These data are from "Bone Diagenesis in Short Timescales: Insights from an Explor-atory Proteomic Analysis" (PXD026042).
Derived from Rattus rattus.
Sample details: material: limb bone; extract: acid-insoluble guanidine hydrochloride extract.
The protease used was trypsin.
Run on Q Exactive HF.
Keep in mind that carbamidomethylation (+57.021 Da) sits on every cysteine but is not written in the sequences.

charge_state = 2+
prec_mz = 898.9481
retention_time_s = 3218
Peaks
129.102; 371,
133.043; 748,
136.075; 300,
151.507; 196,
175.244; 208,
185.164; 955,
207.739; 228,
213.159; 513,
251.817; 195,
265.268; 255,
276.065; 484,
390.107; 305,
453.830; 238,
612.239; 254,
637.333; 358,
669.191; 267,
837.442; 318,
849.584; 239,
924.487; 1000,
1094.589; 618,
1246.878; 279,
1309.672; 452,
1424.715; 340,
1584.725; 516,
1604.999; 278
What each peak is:
- y8, 924.487
- a2, 185.164
- immonium C(cam), 133.043
- y10, 1094.589
- y14, 1584.725
- b2, 213.159
- internal CD, 276.065
- y12, 1309.672
- y5, 637.333
- y13, 1424.715
- y7, 837.442
- internal CDN, 390.107
First choice: IVCDNTGISTVSRDIF
How sure: very likely
Modifications: only the fixed ones
Theoretical neutral mass: 1795.8774 Da
Precursor error: +2.3 ppm
Intensity explained: 67%
Cleavages seen: 7 of 15
Termini: one end was not made by the enzyme
Order not fixed by the main ion series: I1-V2, N5-T6, G7-I8, T10-V11, S12-F16